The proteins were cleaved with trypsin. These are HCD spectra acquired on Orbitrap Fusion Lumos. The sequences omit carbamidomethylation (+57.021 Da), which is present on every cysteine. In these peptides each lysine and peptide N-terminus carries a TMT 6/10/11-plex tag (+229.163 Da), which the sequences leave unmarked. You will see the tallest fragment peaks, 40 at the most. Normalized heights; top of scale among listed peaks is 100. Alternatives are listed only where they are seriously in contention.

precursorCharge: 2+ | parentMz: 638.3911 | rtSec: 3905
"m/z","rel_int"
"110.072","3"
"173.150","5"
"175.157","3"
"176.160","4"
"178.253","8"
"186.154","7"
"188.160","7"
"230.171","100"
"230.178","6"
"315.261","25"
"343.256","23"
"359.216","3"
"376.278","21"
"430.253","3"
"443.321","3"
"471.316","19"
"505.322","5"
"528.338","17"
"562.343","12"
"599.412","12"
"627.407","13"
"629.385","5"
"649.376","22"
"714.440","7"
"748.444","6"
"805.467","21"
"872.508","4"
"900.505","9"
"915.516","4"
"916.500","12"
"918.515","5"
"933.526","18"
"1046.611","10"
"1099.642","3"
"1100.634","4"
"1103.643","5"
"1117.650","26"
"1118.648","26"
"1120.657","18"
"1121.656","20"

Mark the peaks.
230.171: whole tag
315.261: a1
343.256: b1
649.376: y4
376.278: y1
805.467: y6
471.316: b2
933.526: y7
528.338: b3
627.407: b4
562.343: y3
599.412: a4
916.500: y7-NH3
900.505: b7
714.440: b5
748.444: y5
629.385: precursor-H2O++
505.322: y2
915.516: y7-H2O
872.508: a7
443.321: a2

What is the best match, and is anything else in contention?
IQGVSGEK (99%)

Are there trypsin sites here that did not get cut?
None present.

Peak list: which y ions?
y1, y2, y3, y4, y5, y6 and y7.